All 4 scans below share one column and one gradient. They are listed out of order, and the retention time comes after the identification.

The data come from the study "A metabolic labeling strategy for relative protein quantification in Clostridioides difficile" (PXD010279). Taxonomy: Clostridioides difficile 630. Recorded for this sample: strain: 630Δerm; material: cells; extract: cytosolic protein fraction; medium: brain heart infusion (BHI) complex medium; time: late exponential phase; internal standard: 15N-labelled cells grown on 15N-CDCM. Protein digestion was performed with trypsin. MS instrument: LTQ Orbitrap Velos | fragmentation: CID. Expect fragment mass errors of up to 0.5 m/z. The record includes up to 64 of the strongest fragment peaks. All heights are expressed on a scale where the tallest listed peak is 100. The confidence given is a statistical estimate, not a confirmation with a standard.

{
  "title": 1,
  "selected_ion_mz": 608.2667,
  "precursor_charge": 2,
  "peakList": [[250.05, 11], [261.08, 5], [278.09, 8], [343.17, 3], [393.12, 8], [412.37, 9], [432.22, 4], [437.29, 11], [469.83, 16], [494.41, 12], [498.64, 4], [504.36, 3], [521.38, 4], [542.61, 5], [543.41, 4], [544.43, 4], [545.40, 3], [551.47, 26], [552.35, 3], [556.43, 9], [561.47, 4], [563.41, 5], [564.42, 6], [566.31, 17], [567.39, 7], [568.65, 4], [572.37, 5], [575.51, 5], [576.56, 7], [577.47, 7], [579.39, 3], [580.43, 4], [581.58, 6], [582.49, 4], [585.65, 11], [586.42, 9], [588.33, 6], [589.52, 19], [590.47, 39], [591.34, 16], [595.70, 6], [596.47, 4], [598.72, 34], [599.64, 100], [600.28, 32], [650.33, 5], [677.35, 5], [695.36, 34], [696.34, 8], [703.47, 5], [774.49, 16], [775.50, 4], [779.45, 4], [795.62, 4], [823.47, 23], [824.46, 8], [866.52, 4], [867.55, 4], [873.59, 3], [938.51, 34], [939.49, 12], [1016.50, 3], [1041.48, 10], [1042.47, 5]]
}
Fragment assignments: y3 +FDR (437.29); y4 +E (566.31); y5 +E (695.36); y6 +K (823.47); y6++ (412.37); y7 +D (938.51); y7++ (469.83); y8++ +Y (551.47); b2 +NY (278.09); b3 +D (393.12); b4 +K (521.38); b5 +E (650.33); b6 +E (779.45); b8 +FD (1041.48); y5-H2O (677.35); b2-NH3 (261.08); b4-NH3 (504.36); a2 (250.05); prec-H2O++ (599.64); y4 isotope (567.39); y5 isotope (696.34); y6 isotope (824.46); y7 isotope (939.49); b8 isotope (1042.47)
Leading candidate: NYDKEEFDR, probability 99%
RT (min): 31.9

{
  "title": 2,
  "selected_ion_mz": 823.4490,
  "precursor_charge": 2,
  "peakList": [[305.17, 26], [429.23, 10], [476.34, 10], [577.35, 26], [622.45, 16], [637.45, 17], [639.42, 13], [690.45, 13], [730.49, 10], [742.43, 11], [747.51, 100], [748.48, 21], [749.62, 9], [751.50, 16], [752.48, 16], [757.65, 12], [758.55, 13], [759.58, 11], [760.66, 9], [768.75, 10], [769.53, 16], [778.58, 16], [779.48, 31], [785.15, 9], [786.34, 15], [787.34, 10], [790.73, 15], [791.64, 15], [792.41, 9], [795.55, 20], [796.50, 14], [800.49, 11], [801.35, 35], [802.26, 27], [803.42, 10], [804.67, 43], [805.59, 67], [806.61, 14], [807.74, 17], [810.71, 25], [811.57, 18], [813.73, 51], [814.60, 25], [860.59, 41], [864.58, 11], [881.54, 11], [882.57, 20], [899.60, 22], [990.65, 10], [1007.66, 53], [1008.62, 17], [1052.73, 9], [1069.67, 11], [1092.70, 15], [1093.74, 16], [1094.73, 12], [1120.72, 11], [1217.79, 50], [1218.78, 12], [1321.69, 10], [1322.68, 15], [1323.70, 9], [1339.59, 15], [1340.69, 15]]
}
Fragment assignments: y5 (476.34); y6 +T (577.35); y7 +I (690.45); y8 +G (747.51); y9 +I (860.59); y10 +F (1007.66); y11 +I (1120.72); y12 +P (1217.79); b4 (429.23); b6 +PI (639.42); b8 +FI (899.60); b10 +GI (1069.67); y8-NH3 (730.49); y10-NH3 (990.65); b6-NH3 (622.45); b7-NH3 (769.53); b8-H2O (881.54); b8-NH3 (882.57); b10-NH3 (1052.73); a7 (758.55); y8 isotope (748.48); y10 isotope (1008.62); y12 isotope (1218.78)
Leading candidate: LSNNPIFIGITGTNGK, probability 99%
RT (min): 59.3

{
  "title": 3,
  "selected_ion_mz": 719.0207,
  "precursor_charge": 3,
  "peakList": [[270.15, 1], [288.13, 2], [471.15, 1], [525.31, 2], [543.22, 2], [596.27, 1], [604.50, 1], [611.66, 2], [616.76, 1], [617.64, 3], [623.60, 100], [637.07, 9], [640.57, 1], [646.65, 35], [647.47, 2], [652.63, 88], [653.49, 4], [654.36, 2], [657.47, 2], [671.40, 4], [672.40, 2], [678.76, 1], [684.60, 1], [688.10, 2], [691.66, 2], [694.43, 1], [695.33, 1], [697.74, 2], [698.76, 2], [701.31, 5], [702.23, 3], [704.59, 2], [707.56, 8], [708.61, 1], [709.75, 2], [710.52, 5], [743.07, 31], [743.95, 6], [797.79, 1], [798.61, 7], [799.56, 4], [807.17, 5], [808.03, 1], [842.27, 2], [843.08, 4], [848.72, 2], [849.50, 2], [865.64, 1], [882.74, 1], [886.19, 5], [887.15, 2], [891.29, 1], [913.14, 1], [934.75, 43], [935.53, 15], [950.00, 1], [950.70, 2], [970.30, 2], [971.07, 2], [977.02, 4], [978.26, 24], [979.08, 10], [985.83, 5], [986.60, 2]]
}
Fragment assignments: y10++ (637.07); y12++ +PD (743.07); y13++ +Q (807.17); y15++ +SA (886.19); y16++ +P (934.75); y16+++ (623.60); y17++ +S (978.26); y17+++ (652.63); b7 (671.40); b7 isotope (672.40)
Leading candidate: SLSPSAQPDPDM(+15.99)FLHIVER, probability 99%
RT (min): 69.3

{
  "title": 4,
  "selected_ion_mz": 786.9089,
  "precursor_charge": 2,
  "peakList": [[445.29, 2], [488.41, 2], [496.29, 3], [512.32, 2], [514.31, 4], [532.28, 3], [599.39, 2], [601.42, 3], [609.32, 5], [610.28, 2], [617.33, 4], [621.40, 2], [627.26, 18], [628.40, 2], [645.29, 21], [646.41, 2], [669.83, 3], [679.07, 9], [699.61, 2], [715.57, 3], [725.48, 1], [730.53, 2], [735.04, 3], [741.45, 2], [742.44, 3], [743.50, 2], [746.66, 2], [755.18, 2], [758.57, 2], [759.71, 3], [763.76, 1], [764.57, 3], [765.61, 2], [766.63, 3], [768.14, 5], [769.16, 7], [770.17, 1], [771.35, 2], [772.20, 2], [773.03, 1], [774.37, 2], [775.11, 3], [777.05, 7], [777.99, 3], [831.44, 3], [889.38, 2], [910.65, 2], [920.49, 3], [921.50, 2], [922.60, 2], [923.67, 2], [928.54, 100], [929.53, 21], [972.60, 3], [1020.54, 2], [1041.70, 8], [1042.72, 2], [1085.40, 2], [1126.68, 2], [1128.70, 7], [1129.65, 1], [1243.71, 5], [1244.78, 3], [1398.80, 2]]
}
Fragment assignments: y4 (488.41); y5 +L (601.42); y6 +E (730.53); y7 +T (831.44); y8 +P (928.54); y9 +L (1041.70); y10 +S (1128.70); y11 +D (1243.71); y12++ +I (679.07); b4 (445.29); b5 +S (532.28); b6 +L (645.29); b7 +P (742.44); b9 +TE (972.60); b13 (1398.80); b5-H2O (514.31); b6-H2O (627.26); a6 (617.33); b6-H2O isotope (628.40); b6 isotope (646.41); y8 isotope (929.53); y9 isotope (1042.72); y10 isotope (1129.65); y11 isotope (1244.78)
Leading candidate: SEIDSLPTELDVVR, probability 99%
RT (min): 64.6